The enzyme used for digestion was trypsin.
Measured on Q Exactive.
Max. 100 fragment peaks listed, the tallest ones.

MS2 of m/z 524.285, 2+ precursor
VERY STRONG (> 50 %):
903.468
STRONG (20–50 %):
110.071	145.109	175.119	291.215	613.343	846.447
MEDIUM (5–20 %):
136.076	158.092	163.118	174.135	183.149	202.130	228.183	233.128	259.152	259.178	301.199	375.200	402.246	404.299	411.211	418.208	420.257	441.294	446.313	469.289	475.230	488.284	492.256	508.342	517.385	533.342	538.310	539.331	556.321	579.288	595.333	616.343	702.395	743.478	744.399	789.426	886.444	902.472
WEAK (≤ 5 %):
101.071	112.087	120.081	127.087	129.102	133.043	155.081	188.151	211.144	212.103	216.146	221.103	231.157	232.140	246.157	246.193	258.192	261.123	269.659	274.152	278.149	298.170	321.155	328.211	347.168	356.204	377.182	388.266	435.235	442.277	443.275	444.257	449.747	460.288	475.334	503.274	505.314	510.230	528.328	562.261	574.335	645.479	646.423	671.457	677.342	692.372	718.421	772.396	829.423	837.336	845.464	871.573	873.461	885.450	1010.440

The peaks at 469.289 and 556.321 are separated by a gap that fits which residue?
Observed difference: 87.032. Matching residue: serine (S). Residue mass: 87.032.

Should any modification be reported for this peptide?
Yes (an iTRAQ 4-plex tag on the N-terminus).

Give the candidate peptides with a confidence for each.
{"(+144.10)-GGPLSGPYR": 0.90}

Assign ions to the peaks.
y(1) = 175.12 | y(8) = 846.45 | cleaved tag = 145.11 | b(6) = 613.34 | y(5) = 579.29 | y(3)-NH3 = 418.21 | a(4) = 441.29 | y(7) = 789.43 | y(4)-NH3 = 475.23 | b(4) = 469.29 | b(1) = 202.13 | b(6)-H2O = 595.33 | y(4) = 492.26 | b(2) = 259.15 | a(1) = 174.14 | b(5)-H2O = 538.31 | y(1)-NH3 = 158.09 | imm Y = 136.08 | b(5) = 556.32 | a(2) = 231.16 | y(6) = 692.37 | y(5)-NH3 = 562.26 | y(3) = 435.24 | a(5) = 528.33 | a(8) = 845.46 | y(2)-NH3 = 321.16 | y(8)-NH3 = 829.42 | a(3) = 328.21 | b(8) = 873.46 | b(3) = 356.20 | imm R-NH3 = 112.09 | y(7)-NH3 = 772.40

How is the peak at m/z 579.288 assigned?
The peak at m/z 579.288 is the ion y(5), which here means the last 5 residues (SGPYR), charge 1+.

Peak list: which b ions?
b1, b2, b3, b4, b5, b6 and b8.

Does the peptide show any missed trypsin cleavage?
Zero.